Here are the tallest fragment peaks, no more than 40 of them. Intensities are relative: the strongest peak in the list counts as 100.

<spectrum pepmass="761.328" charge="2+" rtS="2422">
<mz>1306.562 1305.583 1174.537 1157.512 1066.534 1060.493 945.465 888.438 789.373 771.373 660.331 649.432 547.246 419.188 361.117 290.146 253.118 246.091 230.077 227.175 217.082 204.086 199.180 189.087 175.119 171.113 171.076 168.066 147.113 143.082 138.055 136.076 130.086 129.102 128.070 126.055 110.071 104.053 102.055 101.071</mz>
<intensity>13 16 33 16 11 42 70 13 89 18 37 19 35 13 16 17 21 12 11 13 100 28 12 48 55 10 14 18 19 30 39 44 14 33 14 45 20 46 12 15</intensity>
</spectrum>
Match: SEMNDGVEIQEDR, probability 99%
PTMs: none | Chemical formula: C59H96N18O27S | Calculated monoisotopic mass: 1520.6413 Da | Intensity explained: 62% | Bonds covered: 11 of 12 | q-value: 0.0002 | Protein match: RE13646p (PNKP, Q8MZ20) | Precursor neutral mass: 1520.641 Da
Annotated peaks: 101.071 [imm Q]; 102.055 [imm E]; 104.053 [imm M]; 175.119 [y1]; 189.087 [a2]; 217.082 [b2]; 230.077 [int(ND)]; 246.091 [int(MN)]; 290.146 [y2]; 361.117 [int(MND)]; 419.188 [y3]; 547.246 [y4]; 660.331 [y5]; 789.373 [y6]; 888.438 [y7]; 945.465 [y8]; 1060.493 [y9]; 1157.512 [y10-17]; 1174.537 [y10]; 1305.583 [y11]

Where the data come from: Organism of origin: Drosophila melanogaster. The proteins were cleaved with trypsin. How were the spectra acquired? On Q Exactive, using HCD.